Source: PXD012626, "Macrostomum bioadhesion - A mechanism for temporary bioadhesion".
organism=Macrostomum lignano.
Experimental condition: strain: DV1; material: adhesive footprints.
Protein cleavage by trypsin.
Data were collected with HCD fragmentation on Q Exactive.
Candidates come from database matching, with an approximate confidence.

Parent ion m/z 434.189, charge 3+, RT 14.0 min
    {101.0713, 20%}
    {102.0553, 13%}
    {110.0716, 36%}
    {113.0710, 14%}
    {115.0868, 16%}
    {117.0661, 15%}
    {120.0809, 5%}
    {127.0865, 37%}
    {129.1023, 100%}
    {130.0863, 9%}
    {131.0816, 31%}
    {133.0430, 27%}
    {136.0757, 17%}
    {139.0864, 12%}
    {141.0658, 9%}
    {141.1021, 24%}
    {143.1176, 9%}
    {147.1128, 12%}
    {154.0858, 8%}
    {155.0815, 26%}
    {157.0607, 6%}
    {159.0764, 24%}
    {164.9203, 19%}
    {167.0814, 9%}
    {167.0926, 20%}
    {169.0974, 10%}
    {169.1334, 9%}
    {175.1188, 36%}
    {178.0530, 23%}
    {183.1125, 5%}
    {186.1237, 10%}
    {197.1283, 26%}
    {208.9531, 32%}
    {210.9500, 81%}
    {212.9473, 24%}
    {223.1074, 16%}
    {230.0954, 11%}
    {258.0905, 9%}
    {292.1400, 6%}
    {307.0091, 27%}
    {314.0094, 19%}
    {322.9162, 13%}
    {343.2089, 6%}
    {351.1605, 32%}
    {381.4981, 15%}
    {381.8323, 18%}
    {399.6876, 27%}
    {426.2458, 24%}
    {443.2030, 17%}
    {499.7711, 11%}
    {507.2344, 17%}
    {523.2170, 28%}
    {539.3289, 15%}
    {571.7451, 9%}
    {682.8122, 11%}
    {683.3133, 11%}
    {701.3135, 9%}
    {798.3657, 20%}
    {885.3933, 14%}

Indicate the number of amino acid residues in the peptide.
Residue count: 11.

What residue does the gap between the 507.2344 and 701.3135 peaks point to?
The separation is 194.0791, consistent with histidine (H) with carbamidomethylation at residue mass 194.0804.

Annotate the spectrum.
{"y1": 175.1188, "Imm-H": 110.0716, "y5^2": 351.1605, "a2": 131.0816, "y8^2": 523.2170, "y6^2": 399.6876, "Imm-C(cam)": 133.0430, "b2": 159.0764, "y6": 798.3657, "y9^3+i": 381.8323, "y7^2": 443.2030, "y4": 507.2344, "y9^3": 381.4981, "y7": 885.3933, "b2-H2O": 141.0658, "y9^2": 571.7451, "y5": 701.3135}

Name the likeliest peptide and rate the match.
TGPC[Carbamidomethyl]SPH[Carbamidomethyl]ATC[Carbamidomethyl]R [probable, 90%]